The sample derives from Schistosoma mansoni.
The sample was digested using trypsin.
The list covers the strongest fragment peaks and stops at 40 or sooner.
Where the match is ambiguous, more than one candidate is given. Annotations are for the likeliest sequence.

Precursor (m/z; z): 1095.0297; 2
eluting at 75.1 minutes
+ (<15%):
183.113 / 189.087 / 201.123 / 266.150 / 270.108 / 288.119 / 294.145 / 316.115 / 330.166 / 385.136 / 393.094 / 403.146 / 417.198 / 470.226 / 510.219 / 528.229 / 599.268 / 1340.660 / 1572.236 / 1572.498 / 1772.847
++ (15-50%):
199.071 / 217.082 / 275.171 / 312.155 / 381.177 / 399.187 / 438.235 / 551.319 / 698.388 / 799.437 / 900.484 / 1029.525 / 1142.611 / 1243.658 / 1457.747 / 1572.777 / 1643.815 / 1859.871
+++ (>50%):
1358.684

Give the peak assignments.
189.087 a_2; 199.071 b_2-H2O; 201.123 y_2-NH3; 217.082 b_2; 270.108 internal SEA-H2O; 275.171 y_3; 288.119 internal SEA; 312.155 b_3-H2O; 316.115 internal EAD; 330.166 b_3; 399.187 b_4-H2O; 403.146 internal SEAD; 417.198 b_4; 438.235 y_4; 528.229 b_5-H2O; 551.319 y_5; 599.268 b_6-H2O; 698.388 y_6; 799.437 y_7; 900.484 y_8; 1029.525 y_9; 1142.611 y_10; 1243.658 y_11; 1358.684 y_12; 1457.747 y_13; 1572.777 y_14; 1643.815 y_15; 1772.847 y_16

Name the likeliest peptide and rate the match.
{"ESLSEADVDTLETTFLYGAK": "high"}

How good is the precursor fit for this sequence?
The calculated value is m/z 1095.0284, and the resulting error is +1.2 ppm.